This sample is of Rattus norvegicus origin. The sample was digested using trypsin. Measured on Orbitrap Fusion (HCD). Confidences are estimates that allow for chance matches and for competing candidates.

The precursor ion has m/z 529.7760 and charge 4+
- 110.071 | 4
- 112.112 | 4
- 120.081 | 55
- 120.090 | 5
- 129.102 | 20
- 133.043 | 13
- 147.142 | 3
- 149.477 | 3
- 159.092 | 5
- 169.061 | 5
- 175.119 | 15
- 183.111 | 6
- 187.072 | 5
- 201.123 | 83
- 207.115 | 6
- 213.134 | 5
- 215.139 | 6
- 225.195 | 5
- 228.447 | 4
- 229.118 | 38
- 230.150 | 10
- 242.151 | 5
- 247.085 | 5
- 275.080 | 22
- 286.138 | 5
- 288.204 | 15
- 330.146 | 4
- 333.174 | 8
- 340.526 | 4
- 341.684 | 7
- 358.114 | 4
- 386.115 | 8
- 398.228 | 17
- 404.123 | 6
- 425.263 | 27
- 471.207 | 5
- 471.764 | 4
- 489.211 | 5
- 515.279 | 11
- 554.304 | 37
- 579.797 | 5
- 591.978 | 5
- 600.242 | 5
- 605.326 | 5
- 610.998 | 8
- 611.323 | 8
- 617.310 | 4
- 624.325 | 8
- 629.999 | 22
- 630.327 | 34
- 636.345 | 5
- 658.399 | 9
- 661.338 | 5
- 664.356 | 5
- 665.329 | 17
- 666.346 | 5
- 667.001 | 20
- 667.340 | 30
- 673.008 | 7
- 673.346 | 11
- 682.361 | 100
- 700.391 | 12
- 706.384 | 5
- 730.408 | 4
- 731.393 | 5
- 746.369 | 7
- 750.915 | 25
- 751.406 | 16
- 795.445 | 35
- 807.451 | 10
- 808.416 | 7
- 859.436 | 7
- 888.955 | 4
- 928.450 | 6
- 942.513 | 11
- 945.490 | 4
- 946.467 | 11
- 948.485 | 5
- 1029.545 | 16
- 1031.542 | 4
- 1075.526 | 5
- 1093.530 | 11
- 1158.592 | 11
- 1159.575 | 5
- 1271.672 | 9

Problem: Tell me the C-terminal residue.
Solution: R (arginine).

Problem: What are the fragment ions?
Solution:
ion	m/z
y1 +R	175.119
y2 +L	288.204
y3 +H	425.263
y3++	213.134
y4 +E	554.304
y5 +Q	682.361
y5++	341.684
y6 +I	795.445
y6++	398.228
y7 +F	942.513
y7++	471.764
y8 +S	1029.545
y8++	515.279
y9 +E	1158.592
y9++	579.797
y10 +L	1271.672
y10++	636.345
y11++ +K	700.391
y12++ +T	750.915
y13++ +I	807.451
y14+++ +C(+57.02)	591.978
y15+++ +G	610.998
y16+++ +G	629.999
y17+++ +E	673.008
b2 +VE	229.118
b3 +G	286.138
b12++	661.338
y5-H2O	664.356
y5-NH3	665.329
y5-NH3++	333.174
a2	201.123
int(EG-H2O)	169.061
int(EG)	187.072
int(IT)	215.139
int(TK)	230.150
int(IQ)	242.151
int(GGC(+57.02))	275.080
int(EGGC(+57.02))	404.123
immonium H	110.071
immonium F	120.081
immonium C(cam)	133.043
y16+++ 13C	630.327
y17+++ 13C	673.346

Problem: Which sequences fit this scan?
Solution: VEGGC(+57.02)ITKLESFIQEHLR
Conf.: high, 99%

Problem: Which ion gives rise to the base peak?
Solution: m/z 682.361 = y5; the last 5 residues (QEHLR), charge 1+.

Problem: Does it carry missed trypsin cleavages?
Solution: 1 altogether: after K8.

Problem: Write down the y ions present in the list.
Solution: y1, y2, y3, y4, y5, y6, y7, y8, y9, y10, y11, y12, y13, y14, y15, y16 and y17.